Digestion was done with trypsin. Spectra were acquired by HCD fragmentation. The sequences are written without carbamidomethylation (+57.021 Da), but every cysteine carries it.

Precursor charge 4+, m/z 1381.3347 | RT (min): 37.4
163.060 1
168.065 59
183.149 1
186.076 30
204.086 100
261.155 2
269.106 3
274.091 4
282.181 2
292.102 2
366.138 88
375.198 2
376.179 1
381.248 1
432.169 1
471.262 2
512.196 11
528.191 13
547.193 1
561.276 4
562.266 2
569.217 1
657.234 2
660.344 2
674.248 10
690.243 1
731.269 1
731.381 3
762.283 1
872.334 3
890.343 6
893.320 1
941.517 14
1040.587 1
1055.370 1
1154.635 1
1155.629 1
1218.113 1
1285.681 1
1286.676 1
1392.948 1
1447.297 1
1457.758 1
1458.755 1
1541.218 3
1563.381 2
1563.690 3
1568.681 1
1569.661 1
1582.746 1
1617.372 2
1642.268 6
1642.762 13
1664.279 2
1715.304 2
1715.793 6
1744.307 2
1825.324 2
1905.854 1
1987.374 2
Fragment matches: y3 +GGK at 261.16, y4 +N at 375.20, y5 +W at 561.28, y6 +V at 660.34, y7 +A at 731.38, y9 +PI at 941.52, y9^2 at 471.26, y10 +V at 1040.59, y11 +N at 1154.64, y14 +TAM at 1457.76, b2 +MH at 269.11, b3 +Y at 432.17, b4 +D at 547.19, b6 +QS at 762.28, b7 +Q at 890.34, b7-H2O at 872.33, HexNAc-2H2O at 168.07, HexNAc-H2O at 186.08, HexNAc at 204.09, HexHexNAc at 366.14, HexHexNAcFuc at 512.20, Hex2HexNAc at 528.19, Y1^2 at 1642.27, Y4^2 at 1905.85, int. PIA at 282.18, int. VPIA at 381.25, y11 isotope at 1155.63, y14 isotope at 1458.76, Y1^2 isotope at 1642.76
Proposed peptide: MHYDQSQPPYYNVTAMNVPIAVWNGGK plus an N-glycan near 2442 Da; its composition is open [90%]
Observed mass: 5521.310 Da